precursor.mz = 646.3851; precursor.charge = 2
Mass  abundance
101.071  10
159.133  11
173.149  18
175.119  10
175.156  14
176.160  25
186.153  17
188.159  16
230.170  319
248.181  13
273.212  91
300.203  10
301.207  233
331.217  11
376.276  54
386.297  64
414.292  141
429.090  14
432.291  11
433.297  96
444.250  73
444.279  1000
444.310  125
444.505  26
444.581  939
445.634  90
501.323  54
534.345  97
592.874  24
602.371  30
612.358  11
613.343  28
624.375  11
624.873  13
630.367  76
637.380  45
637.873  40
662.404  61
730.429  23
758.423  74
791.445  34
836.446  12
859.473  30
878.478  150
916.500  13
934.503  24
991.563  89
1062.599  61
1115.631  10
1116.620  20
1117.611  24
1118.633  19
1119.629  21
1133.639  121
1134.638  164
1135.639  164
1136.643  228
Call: [+229.1629]-AISEQTGK[+229.1629] (0.99)
Modifications: a TMT 6/10/11-plex tag on the N-terminus and a TMT 6/10/11-plex tag on K8
Mass error: +0.6 ppm
Intensity explained: 35%
Bonds covered: 7 of 7
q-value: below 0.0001
Taxon: Rattus norvegicus
Marked peaks:
  376.276 y(1)+ +K[+229.1629]
  433.297 y(2)+ +G
  534.345 y(3)+ +T
  662.404 y(4)+ +Q
  791.445 y(5)+ +E
  878.478 y(6)+ +S
  991.563 y(7)+ +I
  301.207 b(1)+ +[+229.1629]-A
  414.292 b(2)+ +I
  501.323 b(3)+ +S
  630.367 b(4)+ +E
  758.423 b(5)+ +Q
  859.473 b(6)+ +T
  916.500 b(7)+ +G
  612.358 b(4)-H2O+
  273.212 a(1)+
  386.297 a(2)+
  602.371 a(4)+
  730.429 a(5)+
  637.380 parent-H2O++
  637.873 parent-NH3++
  101.071 imm. Q
  230.170 tag ion

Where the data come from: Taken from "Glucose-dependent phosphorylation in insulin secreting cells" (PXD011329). Derived from Rattus norvegicus. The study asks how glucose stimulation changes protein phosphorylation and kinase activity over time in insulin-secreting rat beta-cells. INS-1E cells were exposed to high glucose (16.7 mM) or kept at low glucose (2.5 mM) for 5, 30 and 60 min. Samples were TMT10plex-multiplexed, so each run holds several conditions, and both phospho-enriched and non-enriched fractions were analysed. Experimental condition: strain: INS-1E; material: cell lysate; medium: Krebs-Ringer bicarbonate HEPES buffer; multiplexed conditions: high glucose 16.7 mM and low glucose 2.5 mM at 5, 30 and 60 min. Protein cleavage by trypsin. MS instrument: LTQ Orbitrap Elite.